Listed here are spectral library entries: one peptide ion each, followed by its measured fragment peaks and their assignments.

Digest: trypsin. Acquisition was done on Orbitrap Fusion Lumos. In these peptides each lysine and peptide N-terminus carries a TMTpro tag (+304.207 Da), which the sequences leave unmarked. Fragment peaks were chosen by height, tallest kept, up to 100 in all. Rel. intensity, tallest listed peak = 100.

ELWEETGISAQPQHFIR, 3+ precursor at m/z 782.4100
1. 118.472: 3.9%
2. 159.076: 5.6% int TG
3. 159.091: 8.5% Imm-W
4. 175.119: 4.6% y1
5. 213.086: 4.1%
6. 226.082: 3.6%
7. 226.816: 53.4%
8. 226.832: 15.6%
9. 230.169: 4.4%
10. 271.688: 3.9%
11. 275.704: 3.7%
12. 283.103: 5.9%
13. 288.203: 5.0% y2
14. 318.796: 3.2%
15. 324.118: 4.8%
16. 354.140: 4.8%
17. 363.174: 3.9% int PQH
18. 367.214: 7.9%
19. 373.207: 4.0%
20. 397.928: 4.1%
21. 399.224: 13.9% y6++
22. 431.734: 10.5%
23. 434.257: 20.0% b1
24. 435.271: 7.3% y3
25. 451.320: 8.4%
26. 454.739: 9.4% y7-NH3++
27. 537.775: 8.7%
28. 542.287: 8.4% y9++
29. 547.340: 41.4% b2
30. 566.287: 8.8%
31. 572.327: 9.1% y4
32. 610.597: 4.5%
33. 680.720: 4.4%
34. 700.387: 8.5% y5
35. 705.427: 5.7% a3
36. 733.417: 54.2% b3
37. 745.332: 5.1%
38. 762.393: 3.9%
39. 797.438: 100.0% y6
40. 845.500: 4.0%
41. 857.448: 4.4%
42. 862.460: 41.8% b4
43. 908.471: 6.1% y7-NH3
44. 909.456: 5.0%
45. 925.492: 17.3% y7
46. 991.500: 22.9% b5
47. 996.537: 24.4% y8
48. 1083.563: 48.2% y9
49. 1092.557: 10.4% b6
50. 1131.570: 13.1% b7-H2O
51. 1149.574: 26.6% b7
52. 1149.720: 3.9%
53. 1196.655: 9.3% y10
54. 1217.684: 4.6%
55. 1253.675: 15.4% y11
56. 1354.722: 5.2% y12
57. 1534.300: 4.0%
ID confidence: confident

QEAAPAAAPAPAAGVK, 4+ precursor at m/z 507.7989
1. 141.102: 23.3% int AP-CO
2. 169.097: 47.3% int AP
3. 212.139: 2.6%
4. 226.819: 4.4%
5. 230.170: 3.9%
6. 240.134: 43.8% int AAP
7. 266.149: 4.2% int PAP
8. 281.662: 4.7%
9. 283.176: 3.7%
10. 288.660: 3.1%
11. 297.155: 12.5% int PAAG
12. 305.214: 3.5% tag ion
13. 311.171: 10.1% int AAPA
14. 317.180: 16.8%
15. 337.186: 9.9% int APAP
16. 352.698: 15.6%
17. 368.228: 8.2%
18. 380.228: 4.3%
19. 396.224: 9.4% int PAAGV
20. 401.225: 7.7%
21. 408.223: 6.9% int PAAAP
22. 423.772: 67.2% y6++
23. 433.273: 9.6% b1
24. 436.743: 3.3%
25. 451.320: 76.4% y1
26. 459.290: 6.5% y7++
27. 479.260: 8.3% int PAAAPA
28. 534.323: 1.7% a2
29. 536.318: 1.1%
30. 550.388: 16.1% y2
31. 562.315: 28.0% b2
32. 605.357: 3.9% a3
33. 607.409: 54.1% y3
34. 633.352: 44.2% b3
35. 676.394: 7.1% a4
36. 678.447: 51.7% y4
37. 686.379: 10.2% b4-H2O
38. 704.389: 100.0% b4
39. 749.483: 24.3% y5
40. 775.409: 1.3%
41. 846.537: 14.1% y6
42. 872.479: 7.6% b6
43. 917.568: 1.9% y7
44. 943.515: 3.0% b7
45. 1014.535: 3.0%
46. 1015.556: 1.4%
ID confidence: confident

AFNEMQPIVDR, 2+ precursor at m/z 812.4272
1. 175.118: 20.6% y1
2. 226.810: 6.1%
3. 226.825: 31.6%
4. 230.169: 6.0%
5. 240.595: 2.2%
6. 280.515: 2.2%
7. 290.145: 4.9% y2
8. 305.214: 5.7% tag ion
9. 348.255: 4.1% a1
10. 372.186: 5.2% y3-NH3
11. 376.251: 15.3% b1
12. 389.212: 4.8% y3
13. 451.319: 3.0%
14. 522.203: 2.6% int FNEM
15. 523.320: 4.4% b2
16. 533.621: 2.6%
17. 582.322: 4.5% y5-NH3
18. 599.351: 15.3% y5
19. 637.364: 3.4% b3
20. 661.859: 2.9%
21. 696.387: 5.5%
22. 699.104: 2.8%
23. 745.425: 3.2%
24. 766.404: 18.9% b4
25. 803.418: 5.4% parent-H2O++
26. 858.447: 16.3% y7
27. 897.443: 9.9% b5
28. 914.468: 6.4%
29. 987.496: 5.1% y8
30. 997.508: 4.4% a6
31. 1008.469: 3.2% b6-NH3
32. 1025.506: 20.5% b6
33. 1032.862: 2.5%
34. 1037.905: 2.6%
35. 1101.533: 8.6% y9
36. 1235.640: 3.0% b8
37. 1248.598: 10.2% y10
38. 1294.620: 4.3%
39. 1319.624: 5.8%
40. 1391.681: 3.5%
41. 1394.683: 10.3%
42. 1451.700: 9.4%
43. 1462.710: 32.1%
44. 1464.711: 27.2%
45. 1466.723: 44.6%
46. 1468.729: 100.0%
47. 1496.721: 7.3%
48. 1565.098: 2.5%
ID confidence: confident

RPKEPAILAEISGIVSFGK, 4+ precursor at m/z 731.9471
1. 120.081: 6.8% Imm-F
2. 139.341: 6.4%
3. 157.972: 6.6%
4. 202.766: 5.3%
5. 226.817: 66.8%
6. 226.833: 17.6%
7. 231.926: 5.1%
8. 268.165: 7.4%
9. 287.239: 7.5%
10. 300.541: 5.7%
11. 328.209: 10.4% y3++
12. 352.222: 5.9%
13. 387.737: 32.0%
14. 388.239: 33.5%
15. 396.745: 14.2%
16. 397.246: 19.3%
17. 432.261: 78.0%
18. 432.762: 100.0%
19. 451.322: 15.6% y1
20. 488.804: 38.5%
21. 489.305: 68.3%
22. 508.342: 60.5% y2
23. 530.323: 17.0%
24. 530.824: 23.2%
25. 539.827: 29.3%
26. 571.841: 25.3%
27. 572.022: 72.8% b10+++
28. 572.343: 77.9%
29. 580.844: 16.7%
30. 581.348: 21.1%
31. 609.718: 24.5% b11+++
32. 632.724: 26.6%
33. 638.727: 23.5% b12+++
34. 651.730: 68.9%
35. 655.408: 33.6% y3
36. 657.735: 59.8% b13+++
37. 700.946: 11.7% b7++
38. 742.440: 55.3% y4
39. 745.337: 10.2%
40. 745.414: 7.9%
41. 751.458: 13.1%
42. 756.982: 7.7%
43. 757.487: 16.4% b8++
44. 792.481: 19.0%
45. 793.009: 23.7% b9++
46. 793.488: 24.3%
47. 841.510: 12.1% y5
48. 843.537: 8.3%
49. 857.529: 83.6% b10++
50. 863.515: 64.7%
51. 914.070: 16.5% b11++
52. 948.583: 14.3% b12-H2O++
53. 957.585: 13.0% b12++
54. 976.595: 11.4%
55. 977.091: 46.9% b13-H2O++
56. 986.098: 65.4% b13++
57. 1042.640: 16.0% b14++
58. 1043.267: 6.5%
59. 2368.448: 7.2%
60. 2794.021: 7.2%
61. 2979.043: 10.1%
62. 2981.427: 30.4%
ID confidence: confident

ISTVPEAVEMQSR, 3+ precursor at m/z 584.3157
1. 143.118: 2.7%
2. 175.119: 4.4% y1
3. 195.656: 4.4%
4. 199.108: 28.4% int PE-CO
5. 226.811: 3.3%
6. 226.826: 17.3%
7. 227.102: 44.1% int PE
8. 245.125: 1.8% y2-NH3
9. 260.106: 3.8% int MQ
10. 262.151: 5.9% y2
11. 270.145: 2.0%
12. 285.684: 3.0%
13. 294.688: 1.6%
14. 298.140: 36.8% int PEA
15. 300.155: 2.8% int EAV
16. 305.214: 5.1% tag ion
17. 356.155: 2.9%
18. 369.213: 7.5%
19. 371.139: 2.6% int EMQ-H2O
20. 373.183: 4.8% y3-NH3
21. 389.150: 2.3% int EMQ
22. 390.209: 9.2% y3
23. 390.304: 9.1% a1
24. 397.209: 7.5% int VPEA
25. 417.297: 3.4%
26. 418.299: 32.7% b1
27. 423.297: 1.0%
28. 431.196: 1.9% int AVEM
29. 480.212: 1.1%
30. 486.320: 1.1%
31. 487.196: 1.2%
32. 487.321: 12.3% b2-H2O
33. 487.795: 2.0%
34. 498.256: 1.4%
35. 504.225: 4.3% y4-NH3
36. 505.331: 28.1% b2
37. 514.746: 4.5% y9-H2O++
38. 521.250: 41.8% y4
39. 523.750: 24.5% y9++
40. 562.352: 14.7%
41. 570.359: 5.5%
42. 578.384: 15.1% a3
43. 587.364: 8.3%
44. 588.368: 70.1% b3-H2O
45. 605.376: 12.6%
46. 606.378: 100.0% b3
47. 632.281: 6.4% y5-H2O
48. 633.268: 3.0% y5-NH3
49. 650.292: 64.4% y5
50. 661.421: 5.9%
51. 677.452: 21.5% a4
52. 687.437: 25.8% b4-H2O
53. 704.445: 7.5%
54. 705.447: 70.0% b4
55. 731.349: 1.5% y6-H2O
56. 732.335: 1.5% y6-NH3
57. 749.275: 2.2%
58. 749.360: 44.8% y6
59. 802.387: 2.9% y7-H2O
60. 803.373: 2.1% y7-NH3
61. 820.398: 98.6% y7
62. 931.430: 9.3% y8-H2O
63. 931.545: 3.9% b6
64. 949.440: 62.2% y8
65. 1002.578: 1.6% b7
66. 1010.473: 1.5%
67. 1028.479: 2.5% y9-H2O
68. 1029.469: 3.4% y9-NH3
69. 1046.492: 77.4% y9
70. 1089.876: 1.2%
71. 1155.885: 1.7%
72. 1292.615: 1.2%
73. 1687.893: 1.5%
74. 1744.367: 1.2%
ID confidence: confident